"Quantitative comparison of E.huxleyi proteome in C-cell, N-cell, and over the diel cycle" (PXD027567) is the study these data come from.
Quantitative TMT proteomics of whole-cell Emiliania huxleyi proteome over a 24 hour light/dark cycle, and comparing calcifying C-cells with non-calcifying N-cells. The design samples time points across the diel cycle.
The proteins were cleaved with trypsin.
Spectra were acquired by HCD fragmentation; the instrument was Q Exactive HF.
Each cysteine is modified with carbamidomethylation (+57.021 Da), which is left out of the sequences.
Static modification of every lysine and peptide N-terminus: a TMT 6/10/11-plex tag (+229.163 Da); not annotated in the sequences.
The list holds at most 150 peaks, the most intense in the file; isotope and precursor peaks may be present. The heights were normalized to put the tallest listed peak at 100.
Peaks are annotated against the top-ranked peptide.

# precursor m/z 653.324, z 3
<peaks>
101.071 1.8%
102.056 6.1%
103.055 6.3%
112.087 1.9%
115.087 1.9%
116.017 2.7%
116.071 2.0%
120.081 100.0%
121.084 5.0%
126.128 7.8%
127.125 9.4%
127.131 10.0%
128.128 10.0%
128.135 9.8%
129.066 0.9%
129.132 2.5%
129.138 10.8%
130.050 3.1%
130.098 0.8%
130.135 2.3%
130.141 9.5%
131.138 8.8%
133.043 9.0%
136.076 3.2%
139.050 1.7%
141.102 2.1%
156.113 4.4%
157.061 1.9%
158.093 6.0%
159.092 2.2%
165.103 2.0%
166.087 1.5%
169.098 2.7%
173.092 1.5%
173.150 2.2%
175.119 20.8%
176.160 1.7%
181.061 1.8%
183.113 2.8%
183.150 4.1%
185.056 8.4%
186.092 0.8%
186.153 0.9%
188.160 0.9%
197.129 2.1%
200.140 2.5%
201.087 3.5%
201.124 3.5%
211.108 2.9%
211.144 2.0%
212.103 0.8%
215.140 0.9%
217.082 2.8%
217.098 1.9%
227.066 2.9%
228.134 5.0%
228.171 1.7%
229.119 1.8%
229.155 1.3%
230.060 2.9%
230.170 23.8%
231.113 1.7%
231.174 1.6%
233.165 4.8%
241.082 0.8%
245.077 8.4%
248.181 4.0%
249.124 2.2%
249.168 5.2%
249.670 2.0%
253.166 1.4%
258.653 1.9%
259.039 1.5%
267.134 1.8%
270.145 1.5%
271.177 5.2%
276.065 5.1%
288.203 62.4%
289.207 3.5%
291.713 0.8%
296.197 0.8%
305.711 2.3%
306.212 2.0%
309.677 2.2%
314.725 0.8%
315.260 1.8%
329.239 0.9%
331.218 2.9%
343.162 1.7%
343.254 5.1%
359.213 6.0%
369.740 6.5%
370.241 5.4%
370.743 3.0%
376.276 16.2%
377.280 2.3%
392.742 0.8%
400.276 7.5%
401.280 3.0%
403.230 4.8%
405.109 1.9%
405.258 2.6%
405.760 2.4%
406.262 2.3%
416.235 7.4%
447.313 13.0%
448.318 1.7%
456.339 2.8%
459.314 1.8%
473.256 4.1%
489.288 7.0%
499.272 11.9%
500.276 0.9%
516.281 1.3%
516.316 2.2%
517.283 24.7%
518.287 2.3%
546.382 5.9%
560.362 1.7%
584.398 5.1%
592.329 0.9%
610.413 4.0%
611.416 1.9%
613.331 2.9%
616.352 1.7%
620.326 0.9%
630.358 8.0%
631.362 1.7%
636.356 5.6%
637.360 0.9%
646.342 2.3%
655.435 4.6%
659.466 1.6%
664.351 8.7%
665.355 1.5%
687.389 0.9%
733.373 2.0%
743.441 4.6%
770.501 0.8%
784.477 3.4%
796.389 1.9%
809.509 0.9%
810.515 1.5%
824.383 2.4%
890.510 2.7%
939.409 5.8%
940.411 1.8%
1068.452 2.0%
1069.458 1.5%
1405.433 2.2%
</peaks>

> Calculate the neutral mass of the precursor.
The value is 1956.950 Da, the product of (m/z − 1.00728) and 3.

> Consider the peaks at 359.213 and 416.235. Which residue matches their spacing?
For a gap of 57.022, the match is glycine (G), with residue mass 57.021.

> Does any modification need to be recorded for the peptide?
No reportable modification.

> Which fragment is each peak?
  175.12 y1 +R
  288.20 y2 +L
  403.23 y3 +D
  516.32 y4 +L
  630.36 y5 +N
  743.44 y6 +L
  890.51 y7 +F
  359.21 b1 +E
  416.24 b2 +G
  517.28 b3 +T
  664.35 b4 +F
  824.38 b5 +C
  939.41 b6 +D
  1068.45 b7 +E
  158.09 y1-NH3
  271.18 y2-NH3
  613.33 y5-NH3
  499.27 b3-H2O
  646.34 b4-H2O
  331.22 a1
  489.29 a3
  636.36 a4
  796.39 a5
  200.14 internal-LN-CO
  201.12 internal-LD-CO
  217.08 internal-DE-CO
  227.07 internal-DE-H2O
  228.13 internal-LN
  229.12 internal-LD
  231.11 internal-TF-H2O
  245.08 internal-DE
  249.12 internal-TF
  276.07 internal-CD
  343.16 internal-NLD
  405.11 internal-CDE
  102.06 imm E
  112.09 imm R-NH3
  120.08 imm F
  133.04 imm C(cam)
  230.17 intact tag
  126.13 reporter ion
  127.13 reporter ion
  127.13 reporter ion
  128.13 reporter ion
  128.14 reporter ion
  129.13 reporter ion
  129.14 reporter ion
  130.14 reporter ion
  130.14 reporter ion
  131.14 reporter ion
  121.08 imm F 13C
  231.17 intact tag 13C
  289.21 y2 13C
  500.28 b3-H2O 13C
  518.29 b3 13C
  631.36 y5 13C
  637.36 a4 13C
  665.36 b4 13C
  940.41 b6 13C
  1069.46 b7 13C

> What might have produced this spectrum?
{"EGTFCDEFLNLDLR": "99%"}

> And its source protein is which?
dTDP-glucose 4,6-dehydratase (EHUX00137_LOCUS19325, R1FQ76), residues 57 to 70.

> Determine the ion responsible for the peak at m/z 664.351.
m/z 664.351 is labelled b4, which refers to the first 4 residues (EGTF), charge 1+.